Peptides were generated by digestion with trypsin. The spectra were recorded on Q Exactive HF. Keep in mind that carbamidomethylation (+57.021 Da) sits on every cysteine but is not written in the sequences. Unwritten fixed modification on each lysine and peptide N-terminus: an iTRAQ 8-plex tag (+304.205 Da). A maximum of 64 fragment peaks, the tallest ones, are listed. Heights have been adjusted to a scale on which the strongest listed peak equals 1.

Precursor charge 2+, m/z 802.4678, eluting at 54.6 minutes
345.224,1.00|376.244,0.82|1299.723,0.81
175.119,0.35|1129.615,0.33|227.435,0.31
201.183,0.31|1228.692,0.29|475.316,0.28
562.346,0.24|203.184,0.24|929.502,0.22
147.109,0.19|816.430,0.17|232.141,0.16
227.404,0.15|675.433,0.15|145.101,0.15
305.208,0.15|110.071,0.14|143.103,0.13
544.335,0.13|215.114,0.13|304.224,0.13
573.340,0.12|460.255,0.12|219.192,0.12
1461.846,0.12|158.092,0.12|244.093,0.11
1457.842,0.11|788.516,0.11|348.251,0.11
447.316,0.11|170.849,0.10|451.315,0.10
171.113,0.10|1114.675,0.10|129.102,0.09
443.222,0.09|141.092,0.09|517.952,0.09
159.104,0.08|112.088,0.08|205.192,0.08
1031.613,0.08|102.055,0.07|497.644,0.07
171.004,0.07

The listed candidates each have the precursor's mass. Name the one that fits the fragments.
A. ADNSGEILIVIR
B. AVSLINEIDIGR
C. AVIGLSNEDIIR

(B)
Per candidate, the matched b and y ions number 3 for A, 15 for B and 5 for C.

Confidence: secure, 99%
Identified fragments: y_1 +R = 175.119, y_2 +G = 232.141, y_3 +I = 345.224, y_4 +D = 460.255, y_5 +I = 573.340, y_7 +NE = 816.430, y_8 +I = 929.502, y_10 +SL = 1129.615, y_11 +V = 1228.692, b_1 +A = 376.244, b_2 +V = 475.316, b_3 +S = 562.346, b_4 +L = 675.433, b_5 +I = 788.516, b_7 +NE = 1031.613, y_1-NH3 = 158.092, y_2-NH3 = 215.114, y_4-NH3 = 443.222, b_3-H2O = 544.335, a_1 = 348.251, a_2 = 447.316, internal IG = 171.113, internal NE = 244.093, imm(E) = 102.055, imm(R-NH3) = 112.088